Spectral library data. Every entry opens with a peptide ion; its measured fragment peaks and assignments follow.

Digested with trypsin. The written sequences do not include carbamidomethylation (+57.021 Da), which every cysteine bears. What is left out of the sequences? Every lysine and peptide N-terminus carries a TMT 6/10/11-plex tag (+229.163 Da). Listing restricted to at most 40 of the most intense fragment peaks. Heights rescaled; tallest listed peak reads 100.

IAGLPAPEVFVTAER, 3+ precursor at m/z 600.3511
110.07=15.8
120.08=32.6 "immonium F"
136.08=5.4
141.10=7.5 "internal PA-CO"
169.10=5.7 "internal PA"
175.12=28.7 "y1"
199.11=28.1 "internal PE-CO"
201.12=4.9 "internal VT"
219.15=8.5 "internal VF-CO"
227.10=54.0 "internal PE"
230.17=46.3 "intact tag"
247.14=5.9 "internal VF"
248.18=28.6
287.13=5.0 "y2-NH3"
315.26=10.1 "a1"
326.17=13.4 "internal PEV"
343.25=16.6 "b1"
375.20=5.7 "y3"
376.28=22.4
414.29=14.8 "b2"
440.31=5.4
471.31=58.4 "b3"
475.34=10.0
476.25=14.9 "y4"
556.40=29.3 "a4"
560.30=6.9
575.31=18.0 "y5"
584.40=100.0 "b4"
604.39=6.8
668.42=6.2
681.45=7.8 "b5"
722.38=28.7 "y6"
724.49=7.7 "a6"
752.49=28.4 "b6"
821.45=20.6 "y7"
822.45=20.8 "y7 isotope"
950.49=8.3 "y8"
951.49=8.5 "y8 isotope"
1047.54=11.4 "y9"
1048.55=14.9 "y9 isotope"
Conf.: 0.90

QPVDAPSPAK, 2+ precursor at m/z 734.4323
110.07=4.5
136.08=5.4
167.08=3.2
169.13=7.3
173.15=4.7
175.16=12.5
178.05=12.6
188.16=8.8
210.03=11.5
230.17=91.5 "intact tag"
247.20=13.0
248.18=22.0
312.16=13.2 "internal PVD"
323.23=7.4
330.23=59.6 "a1"
345.20=3.3
358.23=100.0 "b1"
376.28=40.9 "y1"
383.19=5.7 "internal PVDA"
455.28=5.0 "b2"
473.33=7.0
526.36=6.4 "a3"
544.37=64.4 "y3"
554.35=10.7 "b3"
631.40=12.9 "y4"
652.35=3.5 "b4-NH3"
657.33=3.3
658.41=3.8
669.38=57.3 "b4"
719.32=3.3
725.92=5.9 "p-NH3²⁺"
728.45=56.6 "y5"
740.41=14.0 "b5"
750.36=3.3
799.49=56.4 "y6"
914.51=12.7 "y7"
924.49=3.0 "b7"
1110.63=27.4 "y9"
1310.73=5.9
1311.73=6.5
Conf.: 0.99

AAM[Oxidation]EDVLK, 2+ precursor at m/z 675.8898
175.16=1.8
188.16=2.2
230.17=22.8 "intact tag"
248.18=1.8
273.21=6.9 "a1"
301.21=11.1 "b1"
344.25=3.1 "a2"
372.24=7.2 "b2"
376.28=13.5 "y1"
455.28=2.8 "b3-CH4SO"
489.36=6.1 "y2"
530.31=1.6
584.32=2.6 "b4-CH4SO"
588.43=9.0 "y3"
600.87=3.3
601.37=15.8
635.39=1.8
643.89=10.8 "p-CH4SO²⁺"
644.39=100.0
667.39=2.7
668.88=3.9
699.35=10.7 "b5-CH4SO"
703.45=2.5 "y4"
704.46=2.9
758.39=1.8
763.35=1.7 "b5"
764.35=2.0
798.42=3.8 "b6-CH4SO"
799.42=5.3
832.50=1.7 "y5"
833.50=3.0
911.50=2.0 "b7-CH4SO"
912.51=3.5
915.54=1.9 "y6-CH4SO"
916.54=3.7
986.57=1.7 "y7-CH4SO"
987.58=4.5
1058.61=3.1
1129.65=6.6
1130.65=12.5
Conf.: 0.99

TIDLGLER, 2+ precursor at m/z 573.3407
110.07=9.8
112.09=8.4 "immonium R-NH3"
115.09=5.0
116.07=11.6
158.09=15.5 "y1-NH3"
159.09=6.7
175.12=84.1 "y1"
175.16=5.1
176.16=5.4
188.16=6.0
230.17=46.6 "intact tag"
269.12=11.7
287.13=9.8 "y2-NH3"
287.19=6.3
292.16=9.7
303.22=10.1 "a1"
320.67=13.4
331.22=22.5 "b1"
376.28=9.3
444.26=8.0
444.30=11.2 "b2"
446.24=9.5
474.27=6.4 "y4"
475.24=10.7
559.33=82.1 "b3"
570.32=5.1 "y5-NH3"
587.35=100.0 "y5"
665.23=5.0
672.41=9.3 "b4"
702.38=8.1 "y6"
703.35=6.5
729.43=57.5 "b5"
814.52=9.7 "a6"
815.46=6.9 "y7"
842.52=13.8 "b6"
916.51=7.4
971.54=6.9
987.55=10.3
988.55=19.5
991.55=14.7
Conf.: 0.99

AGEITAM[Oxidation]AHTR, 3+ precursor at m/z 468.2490
110.07=35.2 "immonium H"
136.08=10.2
138.05=3.8
145.10=4.3
158.09=4.2 "y1-NH3"
175.12=25.2 "y1"
178.05=8.5
207.12=5.7 "y3²⁺"
209.10=4.9 "internal AH"
214.72=11.8
230.17=21.0 "intact tag"
239.11=3.9 "internal HT"
248.18=8.6
255.14=4.2
272.17=3.7
273.13=4.0
276.17=11.0 "y2"
301.21=6.0 "b1"
319.67=3.8
342.20=6.7
351.20=4.9
358.23=17.1 "b2"
376.27=13.0
413.22=15.0 "y3"
459.27=20.8 "a3"
473.33=3.8
484.26=22.2 "y4"
487.27=100.0 "b3"
513.33=3.9
567.30=26.4 "y5-CH4SO"
572.36=9.9 "a4"
600.35=28.0 "b4"
631.29=6.5 "y5"
635.37=5.1
638.34=19.7 "y6-CH4SO"
657.37=4.7
683.39=14.4 "b5-H2O"
701.40=10.3 "b5"
739.38=11.3 "y7-CH4SO"
772.44=5.1 "b6"
Conf.: 0.99